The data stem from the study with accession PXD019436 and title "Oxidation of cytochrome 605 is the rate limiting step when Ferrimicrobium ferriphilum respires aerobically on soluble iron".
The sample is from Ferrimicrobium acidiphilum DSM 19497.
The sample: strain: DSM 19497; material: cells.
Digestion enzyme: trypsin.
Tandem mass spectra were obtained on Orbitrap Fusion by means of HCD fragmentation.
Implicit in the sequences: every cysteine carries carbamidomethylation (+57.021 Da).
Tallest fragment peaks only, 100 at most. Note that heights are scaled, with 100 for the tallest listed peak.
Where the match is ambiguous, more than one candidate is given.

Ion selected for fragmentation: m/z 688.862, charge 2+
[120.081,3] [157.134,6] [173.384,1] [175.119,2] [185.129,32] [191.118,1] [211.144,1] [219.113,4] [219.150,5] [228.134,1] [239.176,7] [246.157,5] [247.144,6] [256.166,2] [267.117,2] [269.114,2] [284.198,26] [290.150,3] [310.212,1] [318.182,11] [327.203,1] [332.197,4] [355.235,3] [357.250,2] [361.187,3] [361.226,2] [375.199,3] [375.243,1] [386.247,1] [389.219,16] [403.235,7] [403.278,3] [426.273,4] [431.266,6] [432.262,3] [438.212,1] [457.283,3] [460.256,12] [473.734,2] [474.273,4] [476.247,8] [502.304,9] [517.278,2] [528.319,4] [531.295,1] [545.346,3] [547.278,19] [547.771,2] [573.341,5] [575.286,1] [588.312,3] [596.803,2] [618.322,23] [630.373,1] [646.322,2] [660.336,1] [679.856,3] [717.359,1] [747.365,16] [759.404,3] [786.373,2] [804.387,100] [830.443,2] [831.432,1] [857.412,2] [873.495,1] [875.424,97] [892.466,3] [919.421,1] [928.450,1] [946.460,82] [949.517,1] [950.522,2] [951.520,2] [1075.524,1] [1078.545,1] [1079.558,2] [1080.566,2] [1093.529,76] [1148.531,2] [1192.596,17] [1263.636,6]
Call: IAVFAAGEAATEAR (firm, 99%)
Modified residues: none
Calculated mass: 1375.7096 Da
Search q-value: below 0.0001
Neutral mass: 1375.709 Da
Order taken from the database: none
Identified fragments: 120.081: imm F; 157.134: a2; 175.119: y1; 185.129: b2; 191.118: FA-28 internal; 219.113: FA internal; 219.150: VF-28 internal; 246.157: y2; 247.144: VF internal; 284.198: b3; 290.150: FAA internal; 318.182: AVF internal; 375.199: y3; 389.219: AVFA internal; 431.266: b4; 438.212: y9^2; 473.734: y10^2; 476.247: y4; 502.304: b5; 545.346: a6; 573.341: b6; 596.803: y12^2; 618.322: y6; 679.856: precursor-18^2; 747.365: y7; 759.404: b8; 786.373: y8-18; 804.387: y8; 830.443: b9; 857.412: y9-18; 875.424: y9; 928.450: y10-18; 946.460: y10; 1075.524: y11-18; 1093.529: y11; 1192.596: y12; 1263.636: y13